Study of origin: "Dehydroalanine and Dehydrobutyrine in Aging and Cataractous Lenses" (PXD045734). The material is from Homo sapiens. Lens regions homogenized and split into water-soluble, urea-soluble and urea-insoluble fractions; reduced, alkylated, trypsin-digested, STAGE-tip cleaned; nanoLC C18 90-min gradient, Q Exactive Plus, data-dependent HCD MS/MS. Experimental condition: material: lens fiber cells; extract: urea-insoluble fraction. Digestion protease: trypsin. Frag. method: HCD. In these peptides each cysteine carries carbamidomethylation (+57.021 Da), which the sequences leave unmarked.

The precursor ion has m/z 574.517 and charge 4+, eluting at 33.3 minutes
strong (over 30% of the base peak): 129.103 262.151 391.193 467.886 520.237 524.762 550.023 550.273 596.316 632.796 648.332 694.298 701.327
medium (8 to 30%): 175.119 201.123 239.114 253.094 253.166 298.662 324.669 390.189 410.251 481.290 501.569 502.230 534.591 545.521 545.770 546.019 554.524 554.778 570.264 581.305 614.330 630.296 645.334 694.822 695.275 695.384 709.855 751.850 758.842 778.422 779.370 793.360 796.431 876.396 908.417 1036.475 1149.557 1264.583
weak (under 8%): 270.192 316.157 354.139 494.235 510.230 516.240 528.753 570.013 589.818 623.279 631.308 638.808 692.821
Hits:
1. LRGT[Phospho]ADVTHDLQEMKEESR | very high, 98%
Molecular formula: C90H152N29O37PS | Calculated monoisotopic mass: 2294.0362 Da | Matched intensity: 86% | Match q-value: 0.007 | Source protein: Solute carrier family 2, facilitated glucose transporter member 1 (SLC2A1, P11166) | Protein's organism: Homo sapiens
Peaks accounted for: 175.12 = y1, 201.12 = int. VT, 239.11 = int. TH, 253.09 = int. HD, 253.17 = b2-NH3, 262.15 = y2, 270.19 = b2, 298.66 = b6-H3PO4 2+, 316.16 = y5-NH3 2+, 324.67 = y5 2+, 354.14 = int. THD, 390.19 = y6 2+, 391.19 = y3, 410.25 = b4-H3PO4, 467.89 = y11 3+, 481.29 = b5-H3PO4, 494.24 = int. HDLQ, 501.57 = y12 3+, 502.23 = y4-H2O, 510.23 = y8-NH3 2+, 516.24 = b9 2+, 520.24 = y4, 524.76 = b10-H3PO4 2+, 534.59 = y13 3+, 550.02 = p-H3PO4 4+, 550.27 = p-H3PO4 4+ iso1, 570.01 = p-H2O 4+, 570.26 = p-NH3 4+, 581.31 = b11-H3PO4 2+, 596.32 = b6-H3PO4, 630.30 = b11 2+, 631.31 = y5-NH3, 632.80 = y10 2+, 645.33 = b12-H3PO4 2+, 648.33 = y5, 694.30 = b6, 695.38 = b7-H3PO4, 701.33 = y11 2+, 709.86 = b13-H3PO4 2+, 751.85 = y12 2+, 758.84 = b13 2+, 779.37 = y6, 793.36 = b7, 796.43 = b8-H3PO4, 876.40 = b8-H2O, 908.42 = y7, 1036.48 = y8, 1149.56 = y9, 1264.58 = y10